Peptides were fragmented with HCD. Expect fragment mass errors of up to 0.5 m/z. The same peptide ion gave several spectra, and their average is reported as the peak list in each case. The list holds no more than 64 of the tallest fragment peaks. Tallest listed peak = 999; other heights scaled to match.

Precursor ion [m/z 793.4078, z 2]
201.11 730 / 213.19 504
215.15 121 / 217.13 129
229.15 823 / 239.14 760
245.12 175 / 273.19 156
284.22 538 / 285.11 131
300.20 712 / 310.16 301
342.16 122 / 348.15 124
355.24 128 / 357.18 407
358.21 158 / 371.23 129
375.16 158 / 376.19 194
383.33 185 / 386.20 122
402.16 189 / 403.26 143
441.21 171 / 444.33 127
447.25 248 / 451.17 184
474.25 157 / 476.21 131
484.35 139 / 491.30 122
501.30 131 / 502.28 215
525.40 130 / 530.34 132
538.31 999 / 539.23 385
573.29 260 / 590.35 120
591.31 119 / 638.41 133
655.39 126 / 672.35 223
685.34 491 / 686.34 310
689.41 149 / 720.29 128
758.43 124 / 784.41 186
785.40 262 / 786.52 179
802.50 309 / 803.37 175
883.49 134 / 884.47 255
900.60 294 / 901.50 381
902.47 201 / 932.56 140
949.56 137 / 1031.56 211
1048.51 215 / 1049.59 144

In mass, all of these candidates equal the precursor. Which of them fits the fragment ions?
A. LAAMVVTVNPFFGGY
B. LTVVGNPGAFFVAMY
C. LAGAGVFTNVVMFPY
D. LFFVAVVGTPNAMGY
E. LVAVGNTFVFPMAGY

Answer: E

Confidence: very strong, 99%
Fragment assignments: 213.19 [b2], 239.14 [y2], 284.22 [b3], 310.16 [y3], 355.24 [a4], 383.33 [b4], 441.21 [y4], 538.31 [y5], 539.23 [y5 13C], 638.41 [b7-NH3], 655.39 [b7], 685.34 [y6], 785.40 [b8-NH3], 802.50 [b8], 803.37 [b8 13C], 883.49 [b9-H2O], 884.47 [b9-NH3], 901.50 [b9], 902.47 [b9 13C], 1031.56 [b10-NH3], 1048.51 [b10], 1049.59 [b10 13C]